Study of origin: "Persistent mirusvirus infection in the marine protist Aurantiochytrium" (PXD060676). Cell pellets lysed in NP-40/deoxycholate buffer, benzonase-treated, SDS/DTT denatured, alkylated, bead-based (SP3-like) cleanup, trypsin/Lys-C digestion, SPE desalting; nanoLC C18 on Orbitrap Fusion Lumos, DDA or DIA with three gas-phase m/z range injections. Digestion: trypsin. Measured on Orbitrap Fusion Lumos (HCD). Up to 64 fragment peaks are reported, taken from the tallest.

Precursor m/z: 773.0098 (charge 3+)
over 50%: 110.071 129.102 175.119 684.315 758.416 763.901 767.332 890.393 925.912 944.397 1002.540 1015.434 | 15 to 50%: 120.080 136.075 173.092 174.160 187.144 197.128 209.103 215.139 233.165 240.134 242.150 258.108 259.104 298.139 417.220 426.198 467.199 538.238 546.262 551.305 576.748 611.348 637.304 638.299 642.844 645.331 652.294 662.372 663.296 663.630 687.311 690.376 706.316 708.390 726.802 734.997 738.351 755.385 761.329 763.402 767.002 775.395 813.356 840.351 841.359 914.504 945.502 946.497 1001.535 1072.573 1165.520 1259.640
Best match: NSGAHAVVEGAGDHAMEYMTGGR
Chance of being right: 0.99
Precursor error: +2.8 ppm
Neutral mass: 2316.008 Da
Order taken from the database: S2-G3, A4-H5, V8-E9, G10-D13, Y18-G22
Interpreted peaks: H immonium = 110.071; Y immonium = 136.075; y1 = 175.119; internal EGA = 258.108; b3 = 259.104; b5 = 467.199; b6 = 538.238; y10(2+) = 576.748; b7 = 637.304; y6 = 684.315; b15(2+) = 687.311; y14(2+) = 726.802; y22(3+) = 734.997; p-H2O(3+) = 767.002; p-NH3(3+) = 767.332; y7 = 813.356; y17(2+) = 890.393; y18(2+) = 925.912; y8 = 944.397; y9 = 1015.434; b13 = 1165.520